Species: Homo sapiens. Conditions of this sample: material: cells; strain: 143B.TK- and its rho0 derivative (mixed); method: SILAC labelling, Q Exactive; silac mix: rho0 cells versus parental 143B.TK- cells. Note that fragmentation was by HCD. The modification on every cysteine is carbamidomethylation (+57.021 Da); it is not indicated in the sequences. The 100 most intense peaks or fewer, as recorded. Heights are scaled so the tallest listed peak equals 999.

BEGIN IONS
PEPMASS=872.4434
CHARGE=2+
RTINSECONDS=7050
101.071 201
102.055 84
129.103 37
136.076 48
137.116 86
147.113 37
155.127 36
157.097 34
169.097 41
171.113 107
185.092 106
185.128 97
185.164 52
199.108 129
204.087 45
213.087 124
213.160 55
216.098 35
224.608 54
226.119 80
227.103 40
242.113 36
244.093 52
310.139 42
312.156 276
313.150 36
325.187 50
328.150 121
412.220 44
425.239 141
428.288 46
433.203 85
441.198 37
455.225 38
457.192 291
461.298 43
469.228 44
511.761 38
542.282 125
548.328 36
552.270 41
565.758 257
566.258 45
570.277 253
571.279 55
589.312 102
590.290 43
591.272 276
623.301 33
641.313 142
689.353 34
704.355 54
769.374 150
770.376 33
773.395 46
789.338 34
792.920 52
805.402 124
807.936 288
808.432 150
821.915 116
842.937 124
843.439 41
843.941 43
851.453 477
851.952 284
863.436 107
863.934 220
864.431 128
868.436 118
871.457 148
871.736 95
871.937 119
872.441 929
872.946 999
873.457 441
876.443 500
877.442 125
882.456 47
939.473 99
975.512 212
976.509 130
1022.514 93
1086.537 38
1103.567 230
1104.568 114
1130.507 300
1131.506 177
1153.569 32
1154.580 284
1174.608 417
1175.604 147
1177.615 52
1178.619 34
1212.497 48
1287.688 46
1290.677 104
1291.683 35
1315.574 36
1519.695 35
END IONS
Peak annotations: 101.071 is immonium Q | 102.055 is immonium E | 129.103 is y1-H2O+ | 147.113 is y1+ | 171.113 is a2+ | 185.128 is int. IA | 199.108 is b2+ | 227.103 is int. PE | 310.139 is b3-H2O+ | 328.150 is b3+ | 433.203 is y4+ | 457.192 is b4+ | 469.228 is int. PEEI | 542.282 is a5+ | 552.270 is b5-H2O+ | 570.277 is b5+ | 571.279 is b5+ M+1 | 591.272 is y6+ | 623.301 is b6-H2O+ | 641.313 is b6+ | 704.355 is y7+ | 769.374 is b7+ | 770.376 is b7+ M+1 | 773.395 is y15++ | 805.402 is y8+ | 821.915 is y16++ | 863.436 is p-H2O++ | 863.934 is p-NH3++ | 864.431 is p-NH3++ M+1 | 868.436 is b8+ | 872.441 is p++ | 872.946 is p++ M+1 | 876.443 is y9+ | 877.442 is y9+ M+1 | 939.473 is b9+ | 975.512 is y10+ | 976.509 is y10+ M+1 | 1022.514 is b10-H2O+ | 1086.537 is y11-NH3+ | 1103.567 is y11+ | 1104.568 is y11+ M+1 | 1174.608 is y12+ | 1175.604 is y12+ M+1 | 1287.688 is y13+
Shortlist:
* TPEEIAQVATISANGDK [99%]
Modifications: none
Molecular formula: C73H122N20O29
Monoisotopic mass: 1742.8687 Da
Precursor mass error: +2.1 ppm
Intensity explained: 57%
Backbone bonds with an ion: 13 of 16
From protein: 60 kDa heat shock protein, mitochondrial (HSPD1, P10809)
Taxon: Homo sapiens
Precursor neutral mass: 1742.872 Da